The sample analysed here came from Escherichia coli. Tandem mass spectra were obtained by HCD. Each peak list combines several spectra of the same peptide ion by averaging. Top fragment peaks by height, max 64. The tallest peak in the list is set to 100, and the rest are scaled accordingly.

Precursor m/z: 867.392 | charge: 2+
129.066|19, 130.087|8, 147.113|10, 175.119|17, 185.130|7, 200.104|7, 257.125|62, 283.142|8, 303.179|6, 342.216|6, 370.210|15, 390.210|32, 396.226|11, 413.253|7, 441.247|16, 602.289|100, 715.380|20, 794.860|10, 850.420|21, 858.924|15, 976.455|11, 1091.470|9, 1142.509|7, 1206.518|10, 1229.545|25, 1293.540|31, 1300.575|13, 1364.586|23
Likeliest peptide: GAQLASDDNM(ox)LPDSQR [99%]
Formula: C68H112N22O29S; Matched intensity: 86%; From protein: Outer membrane usher protein FimD (fimD, P30130)
Matched peaks:
129.07: b2
175.12: y1
185.13: LA internal
200.10: AQ internal
257.13: b3
303.18: y2
342.22: a4
370.21: b4
390.21: y3
413.25: a5
441.25: b5
602.29: y5
715.38: y6
794.86: y14-NH3^2
976.46: y8
1091.47: y9
1142.51: y10-CH4SO
1206.52: y10
1229.55: b12
1293.54: y11
1300.58: y12-CH4SO
1364.59: y12